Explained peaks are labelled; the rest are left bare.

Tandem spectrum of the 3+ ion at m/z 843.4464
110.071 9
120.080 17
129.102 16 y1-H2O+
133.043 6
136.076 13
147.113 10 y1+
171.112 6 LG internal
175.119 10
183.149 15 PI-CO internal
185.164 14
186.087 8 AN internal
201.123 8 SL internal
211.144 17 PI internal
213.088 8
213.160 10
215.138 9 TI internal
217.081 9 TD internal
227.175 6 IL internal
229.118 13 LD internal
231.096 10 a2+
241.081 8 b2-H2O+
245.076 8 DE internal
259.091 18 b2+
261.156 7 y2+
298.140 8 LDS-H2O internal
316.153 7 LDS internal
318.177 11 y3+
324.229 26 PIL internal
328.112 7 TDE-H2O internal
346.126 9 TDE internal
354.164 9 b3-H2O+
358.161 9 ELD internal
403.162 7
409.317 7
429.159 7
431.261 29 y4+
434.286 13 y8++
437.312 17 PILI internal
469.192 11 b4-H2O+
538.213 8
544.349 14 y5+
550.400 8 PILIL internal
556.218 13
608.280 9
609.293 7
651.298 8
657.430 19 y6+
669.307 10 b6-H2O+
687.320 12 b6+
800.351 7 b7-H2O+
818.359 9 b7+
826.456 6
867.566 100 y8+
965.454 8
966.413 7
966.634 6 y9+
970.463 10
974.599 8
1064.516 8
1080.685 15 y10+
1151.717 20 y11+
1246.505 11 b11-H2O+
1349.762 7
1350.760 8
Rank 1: EELDSLMTDETIANVPILILGNK [0.99]
Modifications: none
Chemical formula: C110H186N26O39S
Monoisotopic mass: 2527.3091 Da
Precursor mass error: +3.3 ppm
Explained intensity: 72%
Backbone bonds with an ion: 13 of 22
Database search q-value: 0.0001
Protein: Small COPII coat GTPase SAR1B (Sar1b, Q9CQC9)
Protein positions: 113-135
Residues the ladder does not order: L3-L6, T8-I12, P16-I17

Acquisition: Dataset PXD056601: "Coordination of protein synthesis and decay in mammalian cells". The sample was sourced from Mus musculus. Proteins were proteolysed with trypsin. Mass spectrometer Orbitrap Exploris 480, fragmentation HCD.